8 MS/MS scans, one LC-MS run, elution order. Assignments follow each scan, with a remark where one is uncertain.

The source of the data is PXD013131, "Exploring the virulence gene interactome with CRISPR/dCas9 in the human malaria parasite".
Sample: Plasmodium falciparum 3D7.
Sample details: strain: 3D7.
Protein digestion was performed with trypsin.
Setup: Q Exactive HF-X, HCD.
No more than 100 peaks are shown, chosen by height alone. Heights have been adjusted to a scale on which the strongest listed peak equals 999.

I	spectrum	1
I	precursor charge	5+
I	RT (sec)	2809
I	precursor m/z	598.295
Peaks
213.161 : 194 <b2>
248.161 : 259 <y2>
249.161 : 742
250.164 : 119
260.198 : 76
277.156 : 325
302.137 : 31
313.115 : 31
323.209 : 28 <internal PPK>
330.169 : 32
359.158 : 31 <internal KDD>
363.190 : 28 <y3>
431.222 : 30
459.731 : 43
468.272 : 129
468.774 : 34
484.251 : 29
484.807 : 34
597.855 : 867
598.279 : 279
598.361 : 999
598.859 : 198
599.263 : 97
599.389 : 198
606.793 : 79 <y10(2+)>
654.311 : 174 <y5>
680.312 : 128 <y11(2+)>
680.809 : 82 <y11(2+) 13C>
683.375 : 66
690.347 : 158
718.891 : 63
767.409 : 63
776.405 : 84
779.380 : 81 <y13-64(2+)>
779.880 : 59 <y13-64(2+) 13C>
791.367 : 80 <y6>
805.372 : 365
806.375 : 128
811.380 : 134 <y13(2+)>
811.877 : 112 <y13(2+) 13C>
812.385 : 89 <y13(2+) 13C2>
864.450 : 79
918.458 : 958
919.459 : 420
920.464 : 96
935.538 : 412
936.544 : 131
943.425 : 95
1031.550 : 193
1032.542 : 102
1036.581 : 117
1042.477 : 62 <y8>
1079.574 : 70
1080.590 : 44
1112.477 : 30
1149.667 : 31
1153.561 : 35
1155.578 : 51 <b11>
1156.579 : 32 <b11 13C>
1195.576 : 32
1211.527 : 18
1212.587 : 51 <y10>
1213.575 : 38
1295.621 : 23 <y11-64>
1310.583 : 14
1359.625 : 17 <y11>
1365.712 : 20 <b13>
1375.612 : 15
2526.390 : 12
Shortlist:
- VIMSAPPKDDTPIYVM[+15.9949]GINHHQYDTK via the M+1 peak: 90%

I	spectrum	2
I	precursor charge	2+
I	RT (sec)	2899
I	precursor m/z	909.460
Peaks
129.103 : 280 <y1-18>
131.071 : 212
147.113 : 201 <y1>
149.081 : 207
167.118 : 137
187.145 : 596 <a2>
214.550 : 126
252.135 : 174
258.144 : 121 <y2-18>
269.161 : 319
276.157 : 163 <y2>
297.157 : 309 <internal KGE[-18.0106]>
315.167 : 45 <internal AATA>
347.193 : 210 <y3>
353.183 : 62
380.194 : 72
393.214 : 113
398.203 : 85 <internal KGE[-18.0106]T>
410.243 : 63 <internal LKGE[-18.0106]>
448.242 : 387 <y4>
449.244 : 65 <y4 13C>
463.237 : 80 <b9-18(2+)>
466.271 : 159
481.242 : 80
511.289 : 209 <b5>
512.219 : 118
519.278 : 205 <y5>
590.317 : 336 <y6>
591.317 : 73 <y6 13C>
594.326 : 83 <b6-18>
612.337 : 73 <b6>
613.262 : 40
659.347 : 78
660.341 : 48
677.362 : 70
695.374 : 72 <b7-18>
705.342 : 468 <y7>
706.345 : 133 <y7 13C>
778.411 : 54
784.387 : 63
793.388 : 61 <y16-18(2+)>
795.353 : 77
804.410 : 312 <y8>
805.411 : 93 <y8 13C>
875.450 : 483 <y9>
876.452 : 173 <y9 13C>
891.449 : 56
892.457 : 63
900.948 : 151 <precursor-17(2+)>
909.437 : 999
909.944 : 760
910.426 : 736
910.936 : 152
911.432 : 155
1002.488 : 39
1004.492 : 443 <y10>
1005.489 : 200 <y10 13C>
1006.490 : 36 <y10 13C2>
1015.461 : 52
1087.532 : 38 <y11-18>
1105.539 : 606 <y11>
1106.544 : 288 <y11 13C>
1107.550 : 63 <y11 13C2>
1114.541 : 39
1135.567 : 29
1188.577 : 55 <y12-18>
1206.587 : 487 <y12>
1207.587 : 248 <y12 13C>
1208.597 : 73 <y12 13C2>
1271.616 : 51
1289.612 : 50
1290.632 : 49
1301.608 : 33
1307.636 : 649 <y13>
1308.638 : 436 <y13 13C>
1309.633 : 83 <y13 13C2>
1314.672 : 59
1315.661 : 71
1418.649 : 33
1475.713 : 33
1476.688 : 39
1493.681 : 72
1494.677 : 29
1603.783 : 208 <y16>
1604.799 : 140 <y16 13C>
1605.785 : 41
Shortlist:
- TLKGE[-18.0106]TTTEAVDAATAEK: 20%
- T[-18.0106]LKGETTTEAVDAATAEK: 5%
These differ only in where the modification sits.

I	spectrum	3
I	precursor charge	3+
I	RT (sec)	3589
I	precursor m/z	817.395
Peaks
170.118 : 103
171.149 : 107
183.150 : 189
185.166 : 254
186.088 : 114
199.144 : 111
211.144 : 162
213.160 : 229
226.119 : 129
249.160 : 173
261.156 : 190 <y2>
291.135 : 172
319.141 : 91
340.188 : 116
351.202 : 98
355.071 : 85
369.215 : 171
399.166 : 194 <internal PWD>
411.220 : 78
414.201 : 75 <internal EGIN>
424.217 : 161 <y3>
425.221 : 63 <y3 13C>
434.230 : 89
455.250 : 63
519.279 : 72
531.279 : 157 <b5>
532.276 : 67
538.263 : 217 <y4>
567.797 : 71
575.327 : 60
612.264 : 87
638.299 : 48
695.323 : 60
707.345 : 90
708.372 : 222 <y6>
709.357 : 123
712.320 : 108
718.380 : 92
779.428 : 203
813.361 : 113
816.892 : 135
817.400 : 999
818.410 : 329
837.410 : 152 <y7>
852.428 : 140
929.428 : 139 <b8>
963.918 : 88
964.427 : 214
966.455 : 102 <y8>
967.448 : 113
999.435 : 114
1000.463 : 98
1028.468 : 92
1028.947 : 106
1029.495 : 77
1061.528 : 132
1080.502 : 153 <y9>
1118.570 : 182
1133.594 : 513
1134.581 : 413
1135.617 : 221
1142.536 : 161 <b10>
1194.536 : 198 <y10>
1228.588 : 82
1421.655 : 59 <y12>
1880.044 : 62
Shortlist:
- SKDVTPWDVNINNEEGINYNK via the M+1 peak: 99%

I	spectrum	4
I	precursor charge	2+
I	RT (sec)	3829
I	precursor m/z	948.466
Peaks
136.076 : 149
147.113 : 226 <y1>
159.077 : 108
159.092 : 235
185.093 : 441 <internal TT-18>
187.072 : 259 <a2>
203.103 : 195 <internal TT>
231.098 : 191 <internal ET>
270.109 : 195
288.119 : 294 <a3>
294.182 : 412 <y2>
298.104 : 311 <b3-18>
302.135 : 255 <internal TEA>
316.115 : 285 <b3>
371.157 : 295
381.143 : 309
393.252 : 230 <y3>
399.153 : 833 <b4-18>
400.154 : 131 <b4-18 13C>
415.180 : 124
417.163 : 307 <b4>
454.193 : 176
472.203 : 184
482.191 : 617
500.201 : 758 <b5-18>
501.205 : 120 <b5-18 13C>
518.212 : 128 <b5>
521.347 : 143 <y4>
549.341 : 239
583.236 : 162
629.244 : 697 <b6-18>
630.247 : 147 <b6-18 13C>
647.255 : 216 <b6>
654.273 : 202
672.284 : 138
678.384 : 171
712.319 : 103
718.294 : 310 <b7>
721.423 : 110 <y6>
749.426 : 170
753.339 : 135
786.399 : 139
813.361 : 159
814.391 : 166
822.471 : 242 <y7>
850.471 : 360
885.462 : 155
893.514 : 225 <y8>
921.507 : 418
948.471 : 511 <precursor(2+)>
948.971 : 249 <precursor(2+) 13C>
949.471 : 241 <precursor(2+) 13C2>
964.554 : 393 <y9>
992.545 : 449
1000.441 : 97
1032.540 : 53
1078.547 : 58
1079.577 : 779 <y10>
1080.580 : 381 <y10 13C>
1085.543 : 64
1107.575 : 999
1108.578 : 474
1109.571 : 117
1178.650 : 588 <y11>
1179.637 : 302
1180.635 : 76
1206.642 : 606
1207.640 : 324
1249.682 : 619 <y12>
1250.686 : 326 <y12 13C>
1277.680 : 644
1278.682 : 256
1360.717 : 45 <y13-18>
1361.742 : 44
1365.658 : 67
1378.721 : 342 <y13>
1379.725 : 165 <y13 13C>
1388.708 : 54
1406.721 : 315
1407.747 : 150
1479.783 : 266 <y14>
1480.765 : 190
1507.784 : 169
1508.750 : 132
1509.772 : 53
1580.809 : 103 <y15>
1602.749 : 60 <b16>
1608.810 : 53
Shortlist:
- [+27.9949]-GETTTEAVDAATAEKVFK: 60%
- GET[+27.9949]TTEAVDAATAEKVFK: 15%
- GETT[+27.9949]TEAVDAATAEKVFK: 10%
These differ only in where the modification sits.

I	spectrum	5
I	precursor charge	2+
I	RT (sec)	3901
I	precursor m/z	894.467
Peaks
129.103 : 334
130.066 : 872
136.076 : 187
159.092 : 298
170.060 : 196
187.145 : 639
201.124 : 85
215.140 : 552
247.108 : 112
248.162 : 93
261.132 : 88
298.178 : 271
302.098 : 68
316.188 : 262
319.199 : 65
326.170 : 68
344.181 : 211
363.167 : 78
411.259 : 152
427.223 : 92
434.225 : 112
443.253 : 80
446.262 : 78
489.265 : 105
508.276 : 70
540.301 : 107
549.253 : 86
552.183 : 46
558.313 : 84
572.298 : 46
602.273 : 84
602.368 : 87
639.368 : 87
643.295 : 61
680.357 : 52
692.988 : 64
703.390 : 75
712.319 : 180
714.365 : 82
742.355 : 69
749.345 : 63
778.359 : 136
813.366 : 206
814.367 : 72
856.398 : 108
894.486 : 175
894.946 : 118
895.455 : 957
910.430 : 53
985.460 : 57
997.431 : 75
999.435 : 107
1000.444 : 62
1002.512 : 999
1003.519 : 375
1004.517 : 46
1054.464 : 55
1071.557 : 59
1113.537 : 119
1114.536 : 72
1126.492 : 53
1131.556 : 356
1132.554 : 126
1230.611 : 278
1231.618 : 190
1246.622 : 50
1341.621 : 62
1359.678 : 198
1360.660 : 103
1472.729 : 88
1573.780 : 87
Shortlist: not identified

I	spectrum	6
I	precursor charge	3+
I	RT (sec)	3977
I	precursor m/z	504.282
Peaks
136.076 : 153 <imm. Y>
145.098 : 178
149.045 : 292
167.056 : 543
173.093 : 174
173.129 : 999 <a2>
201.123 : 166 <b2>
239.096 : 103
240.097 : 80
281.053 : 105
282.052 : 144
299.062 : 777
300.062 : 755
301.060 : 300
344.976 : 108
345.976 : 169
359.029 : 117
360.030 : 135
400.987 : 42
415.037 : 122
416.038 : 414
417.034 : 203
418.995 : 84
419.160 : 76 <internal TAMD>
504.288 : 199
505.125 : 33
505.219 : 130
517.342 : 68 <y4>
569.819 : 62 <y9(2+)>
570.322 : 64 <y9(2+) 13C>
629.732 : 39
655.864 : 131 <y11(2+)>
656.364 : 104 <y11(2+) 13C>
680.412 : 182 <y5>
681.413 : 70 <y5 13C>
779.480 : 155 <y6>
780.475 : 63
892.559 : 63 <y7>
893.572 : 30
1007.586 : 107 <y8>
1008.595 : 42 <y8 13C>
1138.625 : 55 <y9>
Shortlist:
- TVTAMDIVYSLK[+14.0157]R: 75%
- TVTAMDIVYSLKR[+14.0157]: 10%
These differ only in where the modification sits.

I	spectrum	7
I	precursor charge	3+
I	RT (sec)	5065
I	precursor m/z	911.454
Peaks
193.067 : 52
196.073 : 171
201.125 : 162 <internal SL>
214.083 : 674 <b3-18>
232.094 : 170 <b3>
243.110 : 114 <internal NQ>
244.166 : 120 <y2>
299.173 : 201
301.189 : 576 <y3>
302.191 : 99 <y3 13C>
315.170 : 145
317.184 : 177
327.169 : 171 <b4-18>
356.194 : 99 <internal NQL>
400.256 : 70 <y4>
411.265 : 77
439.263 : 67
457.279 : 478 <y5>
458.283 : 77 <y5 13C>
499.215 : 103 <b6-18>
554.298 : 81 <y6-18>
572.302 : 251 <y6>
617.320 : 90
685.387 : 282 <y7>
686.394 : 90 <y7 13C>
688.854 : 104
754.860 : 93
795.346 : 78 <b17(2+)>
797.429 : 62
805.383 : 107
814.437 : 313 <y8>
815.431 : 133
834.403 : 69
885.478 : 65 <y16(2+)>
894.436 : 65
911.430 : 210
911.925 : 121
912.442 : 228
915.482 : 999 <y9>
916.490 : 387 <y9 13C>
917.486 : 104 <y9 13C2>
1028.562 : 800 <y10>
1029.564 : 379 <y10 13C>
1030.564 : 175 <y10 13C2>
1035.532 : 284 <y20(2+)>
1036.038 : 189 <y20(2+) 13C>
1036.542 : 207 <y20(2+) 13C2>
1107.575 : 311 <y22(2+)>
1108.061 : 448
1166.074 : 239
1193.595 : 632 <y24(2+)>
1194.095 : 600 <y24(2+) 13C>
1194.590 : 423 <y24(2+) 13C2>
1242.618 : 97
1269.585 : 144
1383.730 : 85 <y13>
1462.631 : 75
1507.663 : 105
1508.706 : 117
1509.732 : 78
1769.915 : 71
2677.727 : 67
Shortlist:
- GSSLGDGSGAGDRVMNQLLTEIDGVGPK via the M+2 peak: 99%

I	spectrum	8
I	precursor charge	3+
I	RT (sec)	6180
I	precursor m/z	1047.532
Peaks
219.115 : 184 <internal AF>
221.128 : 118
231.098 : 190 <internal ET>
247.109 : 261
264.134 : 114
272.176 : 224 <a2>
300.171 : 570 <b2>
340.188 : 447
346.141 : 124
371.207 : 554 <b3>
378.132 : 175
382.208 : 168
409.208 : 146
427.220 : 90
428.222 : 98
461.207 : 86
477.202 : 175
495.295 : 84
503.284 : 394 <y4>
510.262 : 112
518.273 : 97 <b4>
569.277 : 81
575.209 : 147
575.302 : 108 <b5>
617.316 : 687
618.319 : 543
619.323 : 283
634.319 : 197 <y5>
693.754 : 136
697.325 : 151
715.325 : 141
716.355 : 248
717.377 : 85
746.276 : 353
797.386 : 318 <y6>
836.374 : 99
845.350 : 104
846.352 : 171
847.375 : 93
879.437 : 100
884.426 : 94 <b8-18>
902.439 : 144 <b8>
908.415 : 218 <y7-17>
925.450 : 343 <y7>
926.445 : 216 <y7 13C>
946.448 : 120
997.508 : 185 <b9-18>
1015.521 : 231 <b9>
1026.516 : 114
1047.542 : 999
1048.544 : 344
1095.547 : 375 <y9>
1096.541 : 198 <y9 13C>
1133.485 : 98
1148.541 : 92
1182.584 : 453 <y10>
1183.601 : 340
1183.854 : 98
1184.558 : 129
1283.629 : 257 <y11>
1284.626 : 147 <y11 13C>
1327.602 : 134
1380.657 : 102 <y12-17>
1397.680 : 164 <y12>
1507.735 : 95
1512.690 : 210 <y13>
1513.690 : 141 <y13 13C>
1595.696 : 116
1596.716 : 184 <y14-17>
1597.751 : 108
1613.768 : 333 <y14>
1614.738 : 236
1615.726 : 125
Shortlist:
- IWAFGPETIGP[+15.9949]NLLTDNTSGIQYMNEIK via the M+2 peak: 85%